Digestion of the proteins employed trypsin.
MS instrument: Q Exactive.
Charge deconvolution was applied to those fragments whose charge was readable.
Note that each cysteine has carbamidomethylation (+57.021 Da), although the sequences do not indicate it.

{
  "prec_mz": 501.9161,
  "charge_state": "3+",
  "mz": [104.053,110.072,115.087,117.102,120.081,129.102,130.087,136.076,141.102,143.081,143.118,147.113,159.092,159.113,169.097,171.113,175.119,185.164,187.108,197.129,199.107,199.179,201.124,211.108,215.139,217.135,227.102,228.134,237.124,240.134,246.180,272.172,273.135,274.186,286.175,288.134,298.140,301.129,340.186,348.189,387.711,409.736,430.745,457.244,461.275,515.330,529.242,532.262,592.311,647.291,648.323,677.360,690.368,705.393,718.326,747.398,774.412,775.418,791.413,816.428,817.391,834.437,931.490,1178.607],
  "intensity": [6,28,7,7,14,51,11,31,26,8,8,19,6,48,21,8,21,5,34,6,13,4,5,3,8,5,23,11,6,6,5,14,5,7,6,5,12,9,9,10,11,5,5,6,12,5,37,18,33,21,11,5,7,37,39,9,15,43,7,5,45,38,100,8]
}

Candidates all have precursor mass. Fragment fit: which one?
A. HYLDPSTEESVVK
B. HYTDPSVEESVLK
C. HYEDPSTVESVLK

Answer A: HYLDPSTEESVVK. Matched b and y ions per candidate: 6 for A, 2 for B and 2 for C.

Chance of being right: 0.99
Fragment annotation: imm(H) = 110.072 | y1-H2O = 129.102 | y1-NH3 = 130.087 | imm(Y) = 136.076 | y1 = 147.113 | y2 = 246.180 | a2 = 273.135 | b2 = 301.129 | b4 = 529.242 | y6 = 690.368 | y7 = 791.413